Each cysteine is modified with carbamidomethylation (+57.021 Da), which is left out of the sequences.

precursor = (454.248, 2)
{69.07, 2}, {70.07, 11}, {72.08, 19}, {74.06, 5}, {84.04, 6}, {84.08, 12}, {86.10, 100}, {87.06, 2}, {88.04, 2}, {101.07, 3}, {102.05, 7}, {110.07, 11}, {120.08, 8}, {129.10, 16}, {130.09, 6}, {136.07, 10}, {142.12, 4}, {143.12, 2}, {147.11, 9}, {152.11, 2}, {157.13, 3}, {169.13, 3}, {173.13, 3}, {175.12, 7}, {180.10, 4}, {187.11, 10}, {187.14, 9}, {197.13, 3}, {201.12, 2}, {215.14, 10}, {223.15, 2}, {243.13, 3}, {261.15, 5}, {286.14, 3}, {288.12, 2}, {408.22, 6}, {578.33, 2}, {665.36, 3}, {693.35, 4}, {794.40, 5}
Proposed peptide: LTDAVFNK
Certainty: confident
Modified residues: none
Theoretical neutral mass: 906.4811 Da
Matched intensity: 70%
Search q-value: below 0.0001
Peaks accounted for:
147.11: y1
261.15: y2
408.22: y3
578.33: y5
693.35: y6
794.40: y7
215.14: b2
129.10: y1-H2O
130.09: y1-NH3
197.13: b2-H2O
187.14: a2
286.14: int DAV
288.12: int TDA
72.08: Imm-V
74.06: Imm-T
84.08: Imm-K-NH3
86.10: Imm-L/I
87.06: Imm-N
88.04: Imm-D
120.08: Imm-F

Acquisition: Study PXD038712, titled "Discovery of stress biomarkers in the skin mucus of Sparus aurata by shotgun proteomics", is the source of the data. Species of origin: Sparus aurata. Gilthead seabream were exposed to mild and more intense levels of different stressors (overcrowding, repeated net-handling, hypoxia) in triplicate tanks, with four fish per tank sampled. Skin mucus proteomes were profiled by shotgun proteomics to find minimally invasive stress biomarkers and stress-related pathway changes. The sample: material: skin mucus; treatment: hypoxia. Protease: trypsin. MS used: Q Exactive.